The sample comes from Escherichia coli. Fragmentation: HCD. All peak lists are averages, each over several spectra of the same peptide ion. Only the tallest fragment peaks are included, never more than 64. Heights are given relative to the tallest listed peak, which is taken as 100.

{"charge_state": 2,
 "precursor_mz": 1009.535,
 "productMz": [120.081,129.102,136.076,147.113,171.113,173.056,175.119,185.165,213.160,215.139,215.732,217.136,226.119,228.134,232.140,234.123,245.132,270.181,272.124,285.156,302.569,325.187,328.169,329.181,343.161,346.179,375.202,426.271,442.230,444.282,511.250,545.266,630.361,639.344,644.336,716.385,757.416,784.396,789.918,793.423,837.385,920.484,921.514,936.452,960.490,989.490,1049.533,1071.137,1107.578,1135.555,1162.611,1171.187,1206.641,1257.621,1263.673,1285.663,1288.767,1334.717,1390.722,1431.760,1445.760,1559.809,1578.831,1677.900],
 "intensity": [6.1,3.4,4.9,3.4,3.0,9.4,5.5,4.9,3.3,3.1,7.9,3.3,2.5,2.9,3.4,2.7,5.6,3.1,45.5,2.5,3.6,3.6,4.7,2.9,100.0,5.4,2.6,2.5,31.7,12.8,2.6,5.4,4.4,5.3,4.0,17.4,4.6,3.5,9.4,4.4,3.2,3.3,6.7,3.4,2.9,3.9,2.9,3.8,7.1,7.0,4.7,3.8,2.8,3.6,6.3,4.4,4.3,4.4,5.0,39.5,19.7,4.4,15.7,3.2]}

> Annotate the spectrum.
136.076 is Imm-Y, 175.119 is y1, 217.136 is a2, 232.140 is y2, 245.132 is b2, 325.187 is internal LNP, 328.169 is b3-H2O, 329.181 is internal TLN, 346.179 is b3, 545.266 is y5, 644.336 is y6, 920.484 is y8, 1162.611 is y10, 1445.760 is y13, 1559.809 is y14

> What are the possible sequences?
LMTLNPSVELYIVSPEGR
Posterior probability: 0.99

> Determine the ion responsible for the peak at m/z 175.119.
Peak m/z 175.119 -> y1: the last residue (R), charge 1+.

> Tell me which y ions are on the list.
y1, y2, y5, y6, y8, y10, y13 and y14.

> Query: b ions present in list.
b2 and b3.